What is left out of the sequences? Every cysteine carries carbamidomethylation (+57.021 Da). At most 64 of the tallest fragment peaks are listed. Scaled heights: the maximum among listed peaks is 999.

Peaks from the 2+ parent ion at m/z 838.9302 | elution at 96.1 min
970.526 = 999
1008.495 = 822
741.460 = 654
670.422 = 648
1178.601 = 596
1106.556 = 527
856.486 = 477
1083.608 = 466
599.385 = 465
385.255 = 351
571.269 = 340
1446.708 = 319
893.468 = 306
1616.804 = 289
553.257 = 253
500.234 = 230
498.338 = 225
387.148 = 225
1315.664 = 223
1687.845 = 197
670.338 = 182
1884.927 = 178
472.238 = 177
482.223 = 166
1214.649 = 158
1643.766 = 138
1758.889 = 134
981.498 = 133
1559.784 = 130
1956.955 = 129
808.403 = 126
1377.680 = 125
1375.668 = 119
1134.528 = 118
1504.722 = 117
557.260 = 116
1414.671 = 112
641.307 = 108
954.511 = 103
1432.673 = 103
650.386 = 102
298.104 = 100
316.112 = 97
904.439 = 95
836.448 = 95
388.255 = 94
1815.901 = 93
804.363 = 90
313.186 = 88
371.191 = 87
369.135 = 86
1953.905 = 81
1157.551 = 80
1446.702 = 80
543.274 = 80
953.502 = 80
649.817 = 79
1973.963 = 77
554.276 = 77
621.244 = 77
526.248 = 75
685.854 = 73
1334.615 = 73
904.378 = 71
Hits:
#1 EADAIAVDGGQVYIAGK | about even, 45%
#2 EADALAVDGGQVYIAGK | about even, 45%
Precursor neutral mass: 1675.846 Da
Peak assignments under the best match: 388.255 is y4, 650.386 is y6 +VY, 316.112 is b3 +EAD, 387.148 is b4 +A, 500.234 is b5 +I, 571.269 is b6 +A, 670.338 is b7 +V, 298.104 is b3-H2O, 369.135 is b4-H2O, 482.223 is b5-H2O, 553.257 is b6-H2O, 472.238 is a5, 543.274 is a6

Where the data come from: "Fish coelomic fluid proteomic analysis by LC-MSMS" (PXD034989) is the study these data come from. The proteins were cleaved with trypsin. Instrument used: timsTOF Pro.